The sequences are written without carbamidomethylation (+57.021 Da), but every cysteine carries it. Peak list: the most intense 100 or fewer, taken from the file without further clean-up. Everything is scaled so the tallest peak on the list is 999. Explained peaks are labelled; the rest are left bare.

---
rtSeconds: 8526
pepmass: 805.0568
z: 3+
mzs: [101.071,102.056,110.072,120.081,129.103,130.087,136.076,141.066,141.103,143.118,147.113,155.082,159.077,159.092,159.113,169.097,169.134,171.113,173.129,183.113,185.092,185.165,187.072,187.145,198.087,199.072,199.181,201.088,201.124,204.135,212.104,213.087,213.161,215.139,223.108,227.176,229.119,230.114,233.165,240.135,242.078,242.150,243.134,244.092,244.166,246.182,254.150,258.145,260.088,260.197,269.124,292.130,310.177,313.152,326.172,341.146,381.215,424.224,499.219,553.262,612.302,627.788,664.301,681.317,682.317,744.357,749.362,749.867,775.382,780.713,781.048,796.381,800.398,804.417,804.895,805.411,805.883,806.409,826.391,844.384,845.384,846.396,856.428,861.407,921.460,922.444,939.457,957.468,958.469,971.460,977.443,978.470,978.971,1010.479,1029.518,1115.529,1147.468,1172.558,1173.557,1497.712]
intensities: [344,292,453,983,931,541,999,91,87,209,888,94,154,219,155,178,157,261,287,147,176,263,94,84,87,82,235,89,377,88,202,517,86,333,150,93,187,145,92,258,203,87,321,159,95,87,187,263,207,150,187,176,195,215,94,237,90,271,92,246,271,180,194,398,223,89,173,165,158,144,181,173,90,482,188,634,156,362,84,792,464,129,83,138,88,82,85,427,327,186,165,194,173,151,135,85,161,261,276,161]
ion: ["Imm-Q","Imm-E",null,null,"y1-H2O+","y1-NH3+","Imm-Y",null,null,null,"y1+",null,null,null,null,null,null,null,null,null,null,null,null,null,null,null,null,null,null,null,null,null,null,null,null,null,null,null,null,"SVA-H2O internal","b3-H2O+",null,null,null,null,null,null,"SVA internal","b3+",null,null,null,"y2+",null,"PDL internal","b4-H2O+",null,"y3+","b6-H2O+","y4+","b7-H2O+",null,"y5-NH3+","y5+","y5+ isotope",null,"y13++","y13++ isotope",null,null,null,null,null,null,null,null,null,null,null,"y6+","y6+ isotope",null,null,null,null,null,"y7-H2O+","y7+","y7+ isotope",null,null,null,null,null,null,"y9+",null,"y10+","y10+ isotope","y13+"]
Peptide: GDSVASLGTQPDLGSALYQENYK
Confidence: 0.99
Other contenders: none in contention
Molecular formula: C104H161N27O39
Error: +1.7 ppm
Protein: Methylcrotonoyl-CoA carboxylase beta chain, mitochondrial (MCCC2, Q9HCC0)
Location: 25-47
Organism: Homo sapiens
Order taken from the database: G1-S3, V4-Q10, P11-L13, S15-A16

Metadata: Sample origin: Homo sapiens. Recorded for this sample: method: Q Exactive, LC-MS/MS. Fragmented using HCD.